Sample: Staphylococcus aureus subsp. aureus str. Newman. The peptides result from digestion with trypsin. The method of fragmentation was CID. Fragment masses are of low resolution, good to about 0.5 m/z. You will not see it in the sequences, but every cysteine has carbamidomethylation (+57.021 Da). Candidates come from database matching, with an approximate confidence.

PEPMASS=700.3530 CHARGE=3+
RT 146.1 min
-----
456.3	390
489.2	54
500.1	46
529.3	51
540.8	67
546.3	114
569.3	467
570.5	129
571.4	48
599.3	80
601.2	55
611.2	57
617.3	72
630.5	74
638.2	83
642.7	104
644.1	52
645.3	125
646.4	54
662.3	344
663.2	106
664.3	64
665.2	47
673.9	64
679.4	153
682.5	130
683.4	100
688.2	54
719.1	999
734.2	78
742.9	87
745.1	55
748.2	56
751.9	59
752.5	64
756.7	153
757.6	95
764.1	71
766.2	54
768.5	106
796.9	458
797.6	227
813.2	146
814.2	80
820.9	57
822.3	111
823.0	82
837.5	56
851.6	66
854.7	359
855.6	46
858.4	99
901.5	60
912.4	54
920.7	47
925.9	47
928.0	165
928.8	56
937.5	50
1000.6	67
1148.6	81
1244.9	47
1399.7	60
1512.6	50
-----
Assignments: 719.1 y(12) 2+, 569.3 y(5), 796.9 y(14) 2+, 456.3 y(4), 854.7 y(15) 2+, 662.3 y(11) 2+, 928.0 y(16) 2+, 756.7 b(13)-H2O 2+, 682.5 y(6), 570.5 y(5) M+1, 645.3 b(6)-H2O, 546.3 b(5)-H2O, 822.3 b(14) 2+, 768.5 y(13) 2+, 1148.6 b(10)-H2O, 540.8 y(9) 2+, 489.2 b(4)-H2O, 646.4 b(6)-H2O M+1, 766.2 b(13) 2+
Sequences that fit:
1) EDFDGVLNEFDK[Label:13C(6)15N(2)]IIGVDR[Label:13C(6)15N(4)], probability 99%
Mods: a heavy SILAC label on K12 and a heavy SILAC label on R18; Calculated monoisotopic mass: 2098.0338 Da; Error: +1.6 ppm; Bonds covered: 10 of 17; Protein match: Probable endonuclease 4 (nfo, A6QHA0); Position in protein: 191-208; Organism: Staphylococcus aureus; Neutral mass: 2098.037 Da; Stretches of unproven order: E1-D2, N8-E9, F10-K12, G15-R18